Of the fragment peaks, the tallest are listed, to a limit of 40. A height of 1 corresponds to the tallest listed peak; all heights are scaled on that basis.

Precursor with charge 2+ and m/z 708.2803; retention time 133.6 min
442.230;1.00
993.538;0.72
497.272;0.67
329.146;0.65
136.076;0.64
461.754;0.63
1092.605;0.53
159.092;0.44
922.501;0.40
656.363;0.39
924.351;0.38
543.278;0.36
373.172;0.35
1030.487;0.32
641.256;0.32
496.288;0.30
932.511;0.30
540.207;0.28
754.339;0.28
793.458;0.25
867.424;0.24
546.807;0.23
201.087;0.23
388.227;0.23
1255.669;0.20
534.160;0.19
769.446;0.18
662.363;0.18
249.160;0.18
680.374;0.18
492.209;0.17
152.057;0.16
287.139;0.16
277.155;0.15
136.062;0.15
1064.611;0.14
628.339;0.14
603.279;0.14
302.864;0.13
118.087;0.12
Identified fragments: 118.087 (y1), 603.279 (y5), 924.351 (y8), 201.087 (b2), 329.146 (b3), 492.209 (b4), 534.160 (int PGS(+79.97)PD), 136.076 (immonium Y), 159.092 (immonium W)
Putative peptide: AEQYPGS(+79.97)PDSWV - probable, 85%
PTMs: phosphorylation on S7
Molecular formula: C60H83N14O24P
Monoisotopic mass: 1414.5442 Da
Bonds covered: 5 of 11
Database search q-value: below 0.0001
Protein match: Plakophilin-4 (PKP4, Q99569)
Precursor neutral mass: 1414.546 Da
Stretches of unproven order: A1-E2, P5-S7, P8-W11

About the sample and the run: Species: Homo sapiens. Protein cleavage by trypsin. Acquisition: HCD on Q Exactive HF.